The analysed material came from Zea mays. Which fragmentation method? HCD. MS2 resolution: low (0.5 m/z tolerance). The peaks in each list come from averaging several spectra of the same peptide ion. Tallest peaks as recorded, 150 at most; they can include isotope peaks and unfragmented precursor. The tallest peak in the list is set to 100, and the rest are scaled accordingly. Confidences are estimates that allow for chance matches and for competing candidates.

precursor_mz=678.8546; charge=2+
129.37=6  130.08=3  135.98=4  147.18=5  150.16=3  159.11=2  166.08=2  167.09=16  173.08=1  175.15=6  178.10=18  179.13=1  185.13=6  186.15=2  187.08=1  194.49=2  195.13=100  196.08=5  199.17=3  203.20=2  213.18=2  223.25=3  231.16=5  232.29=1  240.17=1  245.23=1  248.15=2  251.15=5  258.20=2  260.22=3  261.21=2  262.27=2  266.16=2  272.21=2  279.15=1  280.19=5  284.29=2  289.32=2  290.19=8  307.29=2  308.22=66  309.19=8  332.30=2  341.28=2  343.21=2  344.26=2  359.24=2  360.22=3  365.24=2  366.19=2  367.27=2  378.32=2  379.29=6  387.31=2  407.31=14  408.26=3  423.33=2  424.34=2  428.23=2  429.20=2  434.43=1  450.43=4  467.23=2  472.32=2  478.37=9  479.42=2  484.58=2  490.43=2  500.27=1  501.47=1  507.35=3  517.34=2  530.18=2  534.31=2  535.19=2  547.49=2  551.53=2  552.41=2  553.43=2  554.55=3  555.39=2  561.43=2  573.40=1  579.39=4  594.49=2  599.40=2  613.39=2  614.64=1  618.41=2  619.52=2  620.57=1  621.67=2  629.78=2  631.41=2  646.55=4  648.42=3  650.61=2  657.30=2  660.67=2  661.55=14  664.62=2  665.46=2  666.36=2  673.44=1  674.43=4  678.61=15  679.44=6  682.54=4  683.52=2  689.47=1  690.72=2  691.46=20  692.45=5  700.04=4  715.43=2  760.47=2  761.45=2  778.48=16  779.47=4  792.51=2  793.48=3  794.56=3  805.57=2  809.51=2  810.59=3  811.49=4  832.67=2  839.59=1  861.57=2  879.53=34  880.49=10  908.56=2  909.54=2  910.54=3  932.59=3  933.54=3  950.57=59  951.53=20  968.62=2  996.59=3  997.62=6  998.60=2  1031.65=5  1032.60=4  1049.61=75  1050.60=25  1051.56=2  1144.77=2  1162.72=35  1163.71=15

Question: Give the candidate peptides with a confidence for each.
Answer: GHIVATSPSFANR, 0.99

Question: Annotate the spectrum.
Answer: 195.13 is b(2) | 1049.61 is y(10) | 308.22 is b(3) | 950.57 is y(9) | 1162.72 is y(11) | 879.53 is y(8) | 951.53 is y(9)+i | 691.46 is y(6) | 778.48 is y(7) | 167.09 is a(2) | 1163.71 is y(11)+i | 407.31 is b(4) | 880.49 is y(8)+i | 478.37 is b(5) | 997.62 is b(10) | 175.15 is y(1) | 379.29 is a(4) | 692.45 is y(6)+i | 1031.65 is y(10)-H2O | 280.19 is a(3) | 674.43 is y(6)-NH3 | 779.47 is y(7)+i | 450.43 is a(5) | 579.39 is b(6) | 933.54 is y(9)-NH3 | 932.59 is y(9)-H2O | 408.26 is b(4)+i | 507.35 is y(4) | 648.42 is b(7)-H2O | 360.22 is y(3) | 760.47 is y(7)-H2O | 272.21 is y(2)-NH3 | 861.57 is y(8)-H2O | 594.49 is y(5) | 666.36 is b(7) | 998.60 is b(10)+i | 479.42 is b(5)+i

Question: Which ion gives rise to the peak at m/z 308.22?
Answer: The ion observed at m/z 308.22 is b(3). It represents the first 3 residues (GHI), charge 1+.

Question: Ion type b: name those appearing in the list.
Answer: b2, b3, b4, b5, b6, b7 and b10.

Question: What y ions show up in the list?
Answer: y1, y3, y4, y5, y6, y7, y8, y9, y10 and y11.

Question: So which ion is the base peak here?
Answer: m/z 195.13: b(2), the first 2 residues (GH), charge 1+.